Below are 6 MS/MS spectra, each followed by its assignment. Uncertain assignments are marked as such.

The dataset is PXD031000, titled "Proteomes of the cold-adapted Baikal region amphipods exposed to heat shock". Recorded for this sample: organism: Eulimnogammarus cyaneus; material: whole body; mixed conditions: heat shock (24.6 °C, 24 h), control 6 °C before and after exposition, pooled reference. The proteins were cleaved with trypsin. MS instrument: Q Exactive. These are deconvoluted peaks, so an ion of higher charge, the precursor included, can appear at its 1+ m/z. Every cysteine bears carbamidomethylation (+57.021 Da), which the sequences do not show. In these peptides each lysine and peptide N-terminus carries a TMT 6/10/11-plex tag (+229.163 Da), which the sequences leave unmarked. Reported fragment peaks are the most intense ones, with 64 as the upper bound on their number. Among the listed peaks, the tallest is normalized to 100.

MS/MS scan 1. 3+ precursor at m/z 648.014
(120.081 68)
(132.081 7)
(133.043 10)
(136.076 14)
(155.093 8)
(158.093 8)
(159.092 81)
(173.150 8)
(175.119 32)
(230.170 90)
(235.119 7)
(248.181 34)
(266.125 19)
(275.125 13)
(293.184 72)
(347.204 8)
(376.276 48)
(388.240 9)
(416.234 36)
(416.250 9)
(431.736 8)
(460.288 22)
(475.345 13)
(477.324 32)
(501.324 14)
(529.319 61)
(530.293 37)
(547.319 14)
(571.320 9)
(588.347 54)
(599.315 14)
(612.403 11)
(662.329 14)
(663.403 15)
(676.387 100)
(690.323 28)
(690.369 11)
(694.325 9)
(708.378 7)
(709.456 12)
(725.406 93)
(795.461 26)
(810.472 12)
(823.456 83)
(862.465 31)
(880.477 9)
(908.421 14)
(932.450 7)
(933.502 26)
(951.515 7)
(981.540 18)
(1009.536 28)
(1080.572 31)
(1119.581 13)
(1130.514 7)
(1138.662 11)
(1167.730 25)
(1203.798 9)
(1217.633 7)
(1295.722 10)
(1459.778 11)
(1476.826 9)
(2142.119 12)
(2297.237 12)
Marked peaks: 175.12 y1 +R, 347.20 y3 +TA, 460.29 y4 +L, 588.35 y5 +Q, 725.41 y6 +H, 862.47 y7 +H, 431.74 y7^2+, 933.50 y8 +A, 1119.58 y9 +W, 416.23 b2 +GE, 529.32 b3 +L, 676.39 b4 +F, 823.46 b5 +F, 1009.54 b6 +W, 1080.57 b7 +A, 1217.63 b8 +H, 158.09 y1-17, 571.32 y5-17, 708.38 y6-17, 388.24 a2, 501.32 a3, 795.46 a5, 981.54 a6, 266.13 internal-HQ, 275.13 internal-HH, 120.08 immonium F, 159.09 immonium W, 230.17 intact tag
Interpretation: GELFFWAHHQLTAR
Assignment confidence: near certain, 99%
Not ruled out: none
Elemental formula: C89[13C]4H133N24[15N]O21 | Theoretical neutral mass: 1941.0212 Da | Residues the ladder does not order: G1-E2, T12-A13

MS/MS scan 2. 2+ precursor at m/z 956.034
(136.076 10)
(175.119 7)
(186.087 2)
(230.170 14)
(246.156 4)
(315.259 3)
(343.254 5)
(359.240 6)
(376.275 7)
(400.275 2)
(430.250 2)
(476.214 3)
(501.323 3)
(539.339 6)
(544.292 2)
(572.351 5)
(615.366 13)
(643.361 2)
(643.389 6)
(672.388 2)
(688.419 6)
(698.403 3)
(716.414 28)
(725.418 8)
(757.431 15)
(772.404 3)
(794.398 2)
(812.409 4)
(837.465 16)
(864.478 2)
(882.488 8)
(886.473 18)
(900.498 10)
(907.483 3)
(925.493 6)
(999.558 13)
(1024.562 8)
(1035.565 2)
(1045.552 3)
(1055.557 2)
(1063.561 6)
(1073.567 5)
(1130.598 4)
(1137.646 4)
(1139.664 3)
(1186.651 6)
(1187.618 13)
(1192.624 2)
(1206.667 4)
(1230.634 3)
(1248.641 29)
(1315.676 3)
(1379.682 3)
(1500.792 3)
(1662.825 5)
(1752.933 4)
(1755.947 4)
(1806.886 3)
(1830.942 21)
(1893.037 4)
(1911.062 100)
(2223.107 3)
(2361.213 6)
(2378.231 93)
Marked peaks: 376.28 y1 +K, 539.34 y2 +Y, 725.42 y3 +W, 1139.66 y7, 643.36 b4, 772.40 b5 +E, 1073.57 b8 +STL, 1186.65 b9 +I, 1055.56 b8-18, 615.37 a4, 1911.06 prec, 136.08 immonium Y, 230.17 intact tag
Interpretation: ADNIESTLIWYK
Assignment confidence: very likely, 90%
Not ruled out: none
Elemental formula: C83[13C]8H141N17[15N]2O25 | Theoretical neutral mass: 1910.0555 Da | Residues the ladder does not order: A1-I4, S6-L8

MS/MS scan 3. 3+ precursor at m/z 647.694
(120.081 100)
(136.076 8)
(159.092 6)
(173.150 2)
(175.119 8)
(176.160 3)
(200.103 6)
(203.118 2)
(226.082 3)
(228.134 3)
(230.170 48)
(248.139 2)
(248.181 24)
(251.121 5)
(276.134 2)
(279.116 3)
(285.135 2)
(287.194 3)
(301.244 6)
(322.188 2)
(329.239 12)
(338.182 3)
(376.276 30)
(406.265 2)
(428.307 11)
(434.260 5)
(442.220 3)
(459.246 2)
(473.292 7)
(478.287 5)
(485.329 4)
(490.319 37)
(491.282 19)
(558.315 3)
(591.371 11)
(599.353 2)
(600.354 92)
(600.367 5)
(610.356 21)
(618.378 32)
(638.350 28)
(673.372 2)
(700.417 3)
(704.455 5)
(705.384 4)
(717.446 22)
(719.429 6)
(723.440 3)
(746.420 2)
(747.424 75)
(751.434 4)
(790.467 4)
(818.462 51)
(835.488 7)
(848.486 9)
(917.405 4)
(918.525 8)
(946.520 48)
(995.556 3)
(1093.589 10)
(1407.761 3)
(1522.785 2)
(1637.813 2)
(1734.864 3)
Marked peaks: 376.28 y1 +K, 490.32 y2 +N, 618.38 y3 +Q, 717.45 y4 +V, 848.49 y5 +M, 995.56 y6 +F, 329.24 b1 +V, 428.31 b2 +V, 485.33 b3 +G, 600.35 b4 +D, 747.42 b5 +F, 818.46 b6 +A, 946.52 b7 +Q, 1093.59 b8 +F, 473.29 y2-17, 600.37 y3-18, 700.42 y4-17, 301.24 a1, 719.43 a5, 790.47 a6, 918.53 a7, 200.10 internal-AQ, 228.13 internal-VQ, 248.14 internal-QF-28, 251.12 internal-FM-28, 276.13 internal-QF, 279.12 internal-FM, 120.08 immonium F, 230.17 intact tag
Interpretation: VVGDFAQFMVQNK
Assignment confidence: near certain, 99%
Not ruled out: none
Elemental formula: C83[13C]8H143N19[15N]2O23S | Theoretical neutral mass: 1940.0595 Da | Residues the ladder does not order: none

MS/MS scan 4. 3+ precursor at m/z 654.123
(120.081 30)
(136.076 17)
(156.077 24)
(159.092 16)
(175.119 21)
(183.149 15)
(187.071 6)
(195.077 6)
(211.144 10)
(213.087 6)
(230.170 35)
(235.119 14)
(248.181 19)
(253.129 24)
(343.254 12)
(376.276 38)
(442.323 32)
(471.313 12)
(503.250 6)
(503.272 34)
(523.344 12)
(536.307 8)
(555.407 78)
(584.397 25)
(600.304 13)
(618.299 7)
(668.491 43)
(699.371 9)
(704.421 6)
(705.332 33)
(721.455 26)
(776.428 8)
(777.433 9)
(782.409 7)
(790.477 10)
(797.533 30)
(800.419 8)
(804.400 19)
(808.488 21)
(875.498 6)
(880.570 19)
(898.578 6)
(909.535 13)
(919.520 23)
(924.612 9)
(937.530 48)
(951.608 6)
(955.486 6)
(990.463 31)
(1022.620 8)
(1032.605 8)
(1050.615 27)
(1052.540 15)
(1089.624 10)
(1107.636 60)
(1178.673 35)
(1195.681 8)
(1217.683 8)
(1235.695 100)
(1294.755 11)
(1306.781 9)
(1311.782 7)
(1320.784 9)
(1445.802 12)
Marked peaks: 376.28 y1 +K, 442.32 b2 +VL, 230.17 intact tag
Interpretation: VLKLLKMAK
Assignment confidence: toss-up, 55%
Not ruled out: none

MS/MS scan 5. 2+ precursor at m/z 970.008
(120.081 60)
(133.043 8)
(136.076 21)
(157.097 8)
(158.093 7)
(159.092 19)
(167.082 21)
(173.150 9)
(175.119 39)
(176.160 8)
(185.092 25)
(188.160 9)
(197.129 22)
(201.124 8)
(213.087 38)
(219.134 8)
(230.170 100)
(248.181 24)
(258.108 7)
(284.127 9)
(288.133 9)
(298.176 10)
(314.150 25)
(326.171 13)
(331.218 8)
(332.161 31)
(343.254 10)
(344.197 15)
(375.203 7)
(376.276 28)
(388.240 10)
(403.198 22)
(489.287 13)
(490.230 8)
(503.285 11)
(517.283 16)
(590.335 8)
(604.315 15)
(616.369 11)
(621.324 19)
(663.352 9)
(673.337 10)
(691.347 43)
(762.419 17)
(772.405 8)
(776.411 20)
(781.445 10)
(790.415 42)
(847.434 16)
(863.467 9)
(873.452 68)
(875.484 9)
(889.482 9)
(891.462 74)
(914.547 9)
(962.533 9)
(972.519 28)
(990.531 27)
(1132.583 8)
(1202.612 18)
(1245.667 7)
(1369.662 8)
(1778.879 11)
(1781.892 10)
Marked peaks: nothing assigned
Interpretation: no peptide assigned

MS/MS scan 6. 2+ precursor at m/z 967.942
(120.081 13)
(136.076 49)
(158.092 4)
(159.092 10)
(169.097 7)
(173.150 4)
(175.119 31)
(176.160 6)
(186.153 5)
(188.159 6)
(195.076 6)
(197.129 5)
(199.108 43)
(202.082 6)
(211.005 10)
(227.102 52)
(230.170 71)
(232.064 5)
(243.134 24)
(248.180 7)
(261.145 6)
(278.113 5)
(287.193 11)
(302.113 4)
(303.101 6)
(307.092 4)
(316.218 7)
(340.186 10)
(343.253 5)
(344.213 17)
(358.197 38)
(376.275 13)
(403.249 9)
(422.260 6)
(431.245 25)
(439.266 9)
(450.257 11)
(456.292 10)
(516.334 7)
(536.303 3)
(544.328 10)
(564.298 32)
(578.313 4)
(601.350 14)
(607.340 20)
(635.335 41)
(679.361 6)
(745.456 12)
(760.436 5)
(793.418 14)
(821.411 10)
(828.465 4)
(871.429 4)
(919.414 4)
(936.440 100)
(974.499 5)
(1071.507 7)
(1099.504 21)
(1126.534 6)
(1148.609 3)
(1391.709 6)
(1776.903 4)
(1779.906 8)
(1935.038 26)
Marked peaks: nothing assigned
Interpretation: no reliable match